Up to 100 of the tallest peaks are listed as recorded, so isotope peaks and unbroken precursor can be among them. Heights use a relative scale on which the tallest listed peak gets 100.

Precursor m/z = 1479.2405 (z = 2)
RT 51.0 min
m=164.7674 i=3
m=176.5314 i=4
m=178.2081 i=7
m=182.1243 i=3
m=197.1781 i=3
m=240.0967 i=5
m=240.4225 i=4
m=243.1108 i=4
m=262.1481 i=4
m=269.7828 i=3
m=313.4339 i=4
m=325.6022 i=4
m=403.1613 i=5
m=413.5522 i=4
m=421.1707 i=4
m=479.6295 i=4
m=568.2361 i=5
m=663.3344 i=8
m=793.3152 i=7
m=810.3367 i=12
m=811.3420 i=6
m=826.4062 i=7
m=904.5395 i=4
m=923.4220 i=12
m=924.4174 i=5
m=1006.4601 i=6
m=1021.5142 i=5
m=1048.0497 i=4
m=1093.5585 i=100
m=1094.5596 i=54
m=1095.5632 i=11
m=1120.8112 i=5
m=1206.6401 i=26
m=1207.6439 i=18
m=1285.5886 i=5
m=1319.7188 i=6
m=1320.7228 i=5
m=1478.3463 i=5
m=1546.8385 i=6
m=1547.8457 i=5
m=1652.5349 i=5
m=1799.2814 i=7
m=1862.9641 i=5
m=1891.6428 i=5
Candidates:
* (+42.01)-NTYFNQITASTQGGLIIPGIYSLSNSR: 40%
Measured neutral mass: 2956.466 Da
Explained peaks: y2 (262.1481) | y6 (663.3344) | y7 (826.4062) | y10 (1093.5585) | y11 (1206.6401) | y12 (1319.7188) | y15 (1546.8385) | y18 (1862.9641) | b3 (421.1707) | b4 (568.2361) | b6 (810.3367) | b7 (923.4220) | b2-18 (240.0967) | b3-18 (403.1613) | b6-17 (793.3152) | b8-18 (1006.4601) | b6 isotope (811.3420) | b7 isotope (924.4174) | y10 isotope (1094.5596) | y10 2nd isotope (1095.5632) | y11 isotope (1207.6439) | y12 isotope (1320.7228) | y15 isotope (1547.8457)

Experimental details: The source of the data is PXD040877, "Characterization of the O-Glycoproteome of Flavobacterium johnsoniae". The sample was sourced from Flavobacterium johnsoniae UW101. Experimental condition: strain: UW101; material: soluble fraction; extract: SDS-PAGE gel bands, trypsin digest. Protease: trypsin. The instrument used was Orbitrap Fusion Lumos.